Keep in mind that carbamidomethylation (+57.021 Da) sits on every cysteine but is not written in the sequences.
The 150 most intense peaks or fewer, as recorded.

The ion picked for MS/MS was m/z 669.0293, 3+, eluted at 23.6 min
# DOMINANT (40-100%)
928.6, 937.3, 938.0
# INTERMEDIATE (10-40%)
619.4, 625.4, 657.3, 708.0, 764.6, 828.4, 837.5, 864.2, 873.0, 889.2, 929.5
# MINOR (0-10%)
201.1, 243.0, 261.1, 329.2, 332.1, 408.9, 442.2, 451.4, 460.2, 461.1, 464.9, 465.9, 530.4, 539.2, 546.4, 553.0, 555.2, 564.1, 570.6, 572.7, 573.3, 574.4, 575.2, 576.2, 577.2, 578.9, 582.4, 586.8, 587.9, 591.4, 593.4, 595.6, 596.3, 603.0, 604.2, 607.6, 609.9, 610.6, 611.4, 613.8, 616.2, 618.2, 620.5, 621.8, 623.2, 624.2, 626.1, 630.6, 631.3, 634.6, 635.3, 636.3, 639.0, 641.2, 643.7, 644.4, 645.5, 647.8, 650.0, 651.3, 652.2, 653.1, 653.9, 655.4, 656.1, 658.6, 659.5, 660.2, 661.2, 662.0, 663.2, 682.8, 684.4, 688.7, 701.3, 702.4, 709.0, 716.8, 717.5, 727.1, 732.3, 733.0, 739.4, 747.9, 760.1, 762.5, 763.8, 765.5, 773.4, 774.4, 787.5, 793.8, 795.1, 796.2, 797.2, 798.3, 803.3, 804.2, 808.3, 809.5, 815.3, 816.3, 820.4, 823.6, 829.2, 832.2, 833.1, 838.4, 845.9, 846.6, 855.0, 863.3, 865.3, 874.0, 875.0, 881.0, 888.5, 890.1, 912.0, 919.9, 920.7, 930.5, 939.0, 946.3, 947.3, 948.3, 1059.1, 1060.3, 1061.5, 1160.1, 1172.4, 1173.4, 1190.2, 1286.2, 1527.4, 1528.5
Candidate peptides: {"EVNAQVHADLLNQLKAEL": "99%"}
Formula: C87H145N25O29; Theoretical neutral mass: 2004.0640 Da; Intensity explained: 52%; Backbone bonds with an ion: 9 of 17; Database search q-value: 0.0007; Observed mass: 2004.066 Da
Peak assignments:
m/z 460.2: y4
m/z 573.3: y5
m/z 701.3: y6
m/z 815.3: y7
m/z 928.6: y8
m/z 889.2: y16²⁺
m/z 716.8: b13²⁺
m/z 773.4: b14²⁺
m/z 837.5: b15²⁺
m/z 873.0: b16²⁺
m/z 937.3: b17²⁺
m/z 625.4: b17³⁺
m/z 442.2: y4-H2O
m/z 684.4: y6-NH3
m/z 946.3: b9-H2O
m/z 708.0: b13-H2O²⁺
m/z 764.6: b14-H2O²⁺
m/z 828.4: b15-H2O²⁺
m/z 864.2: b16-H2O²⁺
m/z 619.4: b17-H2O³⁺
m/z 201.1: a2
m/z 461.1: y4+i
m/z 574.4: y5+i
m/z 702.4: y6+i
m/z 816.3: y7+i
m/z 929.5: y8+i
m/z 947.3: b9-H2O+i

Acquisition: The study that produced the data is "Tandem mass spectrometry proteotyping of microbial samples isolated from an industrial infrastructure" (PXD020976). Digestion was done with trypsin. Spectrometer: LTQ Orbitrap. Low-resolution MS/MS; allow 0.5 m/z on fragment masses.